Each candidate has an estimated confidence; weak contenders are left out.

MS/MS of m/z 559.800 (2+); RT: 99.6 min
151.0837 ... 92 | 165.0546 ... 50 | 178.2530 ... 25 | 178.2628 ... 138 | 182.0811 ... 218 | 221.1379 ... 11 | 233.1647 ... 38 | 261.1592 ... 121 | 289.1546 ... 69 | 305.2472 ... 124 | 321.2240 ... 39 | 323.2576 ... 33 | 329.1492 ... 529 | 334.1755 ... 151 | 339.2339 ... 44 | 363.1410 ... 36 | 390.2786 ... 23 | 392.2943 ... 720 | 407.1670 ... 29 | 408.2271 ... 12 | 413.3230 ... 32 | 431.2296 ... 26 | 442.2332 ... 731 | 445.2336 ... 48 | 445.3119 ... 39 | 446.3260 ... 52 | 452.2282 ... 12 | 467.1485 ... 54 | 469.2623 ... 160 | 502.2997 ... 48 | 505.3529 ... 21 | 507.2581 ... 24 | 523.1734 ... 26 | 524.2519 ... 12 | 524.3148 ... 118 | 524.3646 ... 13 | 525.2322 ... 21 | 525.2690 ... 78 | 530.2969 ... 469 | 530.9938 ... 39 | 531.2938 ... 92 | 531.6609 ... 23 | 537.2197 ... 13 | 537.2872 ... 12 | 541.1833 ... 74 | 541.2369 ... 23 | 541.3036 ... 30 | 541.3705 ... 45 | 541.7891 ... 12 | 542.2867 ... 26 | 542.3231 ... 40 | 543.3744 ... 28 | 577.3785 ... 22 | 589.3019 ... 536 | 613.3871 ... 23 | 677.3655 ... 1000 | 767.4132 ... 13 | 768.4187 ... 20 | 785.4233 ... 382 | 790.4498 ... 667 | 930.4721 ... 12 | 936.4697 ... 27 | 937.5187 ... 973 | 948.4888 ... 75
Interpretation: AVYPVFLFY (confidence 0.99)
Monoisotopic mass: 1117.5848 Da; Taxon: Homo sapiens
What each peak is: 677.3655 is b6, 937.5187 is b8, 442.2332 is y3, 790.4498 is b7, 589.3019 is y4, 329.1492 is y2, 530.2969 is b5, 785.4233 is y6, 182.0811 is y1, 334.1755 is b3, 261.1592 is int. FL, 948.4888 is y7, 502.2997 is a5, 233.1647 is int. FL-CO, 431.2296 is b4, 507.2581 is int. YPVF, 408.2271 is int. FLF

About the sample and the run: Material from Homo sapiens was analysed. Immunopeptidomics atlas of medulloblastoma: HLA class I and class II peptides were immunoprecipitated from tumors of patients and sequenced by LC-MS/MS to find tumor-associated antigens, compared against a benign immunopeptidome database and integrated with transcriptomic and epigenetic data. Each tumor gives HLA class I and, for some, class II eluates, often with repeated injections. Sample conditions: material: brain tumor tissue; clinical group: medulloblastoma; extract: HLA class I immunoprecipitation (W6/32). Was there a digestion step? No, the peptides were measured without protease treatment. The measurements used Orbitrap Fusion Lumos as the mass spectrometer and CID for fragmentation.